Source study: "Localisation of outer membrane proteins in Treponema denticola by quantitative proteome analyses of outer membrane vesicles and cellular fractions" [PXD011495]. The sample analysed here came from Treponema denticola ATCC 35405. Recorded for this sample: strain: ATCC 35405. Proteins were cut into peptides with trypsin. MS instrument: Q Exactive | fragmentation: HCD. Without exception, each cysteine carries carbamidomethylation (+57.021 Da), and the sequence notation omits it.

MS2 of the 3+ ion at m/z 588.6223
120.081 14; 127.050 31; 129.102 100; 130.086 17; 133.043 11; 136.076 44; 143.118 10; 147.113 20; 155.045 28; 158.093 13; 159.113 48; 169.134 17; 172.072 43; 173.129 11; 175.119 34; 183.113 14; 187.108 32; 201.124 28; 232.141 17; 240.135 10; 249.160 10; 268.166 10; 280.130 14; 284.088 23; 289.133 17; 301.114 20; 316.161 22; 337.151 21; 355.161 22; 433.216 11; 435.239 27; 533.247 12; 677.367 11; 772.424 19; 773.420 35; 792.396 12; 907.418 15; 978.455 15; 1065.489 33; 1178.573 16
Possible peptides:
1) GNEVSVLSADDEICKK, 99%
Calculated mass: 1762.8407 Da
Mass error: +2.5 ppm
Share of listed intensity explained: 44%
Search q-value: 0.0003
Source protein: PhoH-like protein (TDE_1240, Q73NB5)
Organism: Treponema denticola
Neutral mass: 1762.845 Da
Stretches of unproven order: G1-N2, V4-V6, E12-I13, C14-K15
Annotated peaks: y1-H2O 129.102 | y1-NH3 130.086 | imm C(cam) 133.043 | y1 147.113 | b2-NH3 155.045 | b2 172.072 | b3-NH3 284.088 | b3 301.114 | y3 435.239 | y9(2+) 533.247 | y5 677.367 | y6 792.396 | y7 907.418 | y8 978.455 | y9 1065.489 | y10 1178.573